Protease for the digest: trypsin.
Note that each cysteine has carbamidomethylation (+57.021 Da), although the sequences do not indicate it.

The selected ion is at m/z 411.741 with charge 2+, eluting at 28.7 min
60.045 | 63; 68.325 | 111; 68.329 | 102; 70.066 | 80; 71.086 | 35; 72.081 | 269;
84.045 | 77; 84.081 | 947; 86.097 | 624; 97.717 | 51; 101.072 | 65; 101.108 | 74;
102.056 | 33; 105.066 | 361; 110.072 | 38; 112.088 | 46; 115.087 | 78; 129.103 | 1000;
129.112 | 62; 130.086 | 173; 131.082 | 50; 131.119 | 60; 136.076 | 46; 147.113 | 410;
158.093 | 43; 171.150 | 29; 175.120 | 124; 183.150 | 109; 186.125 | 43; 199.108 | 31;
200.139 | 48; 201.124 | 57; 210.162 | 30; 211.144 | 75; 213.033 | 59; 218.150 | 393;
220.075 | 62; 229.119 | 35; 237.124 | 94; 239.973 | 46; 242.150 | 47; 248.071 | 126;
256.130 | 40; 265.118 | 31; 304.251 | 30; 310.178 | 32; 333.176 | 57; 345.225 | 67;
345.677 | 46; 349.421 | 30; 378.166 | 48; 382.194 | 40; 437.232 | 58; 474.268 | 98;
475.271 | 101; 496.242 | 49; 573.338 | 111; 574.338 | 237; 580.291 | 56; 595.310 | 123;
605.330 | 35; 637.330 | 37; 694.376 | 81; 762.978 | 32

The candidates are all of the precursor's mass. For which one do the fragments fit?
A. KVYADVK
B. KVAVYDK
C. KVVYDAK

C fits best. b and y ions matched to peaks: 3 for A, 3 for B and 7 for C.

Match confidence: near certain, 99%
Fragment annotation: imm. V 72.081, imm. K-NH3 84.081, a1 101.108, y1-H2O 129.103, y1-NH3 130.086, imm. Y 136.076, y1 147.113, y2-H2O 200.139, y2-NH3 201.124, b2-H2O 210.162, b2-NH3 211.144, y2 218.150, y3 333.176, int VYD 378.166, y4 496.242, y5 595.310, b5 605.330, y6 694.376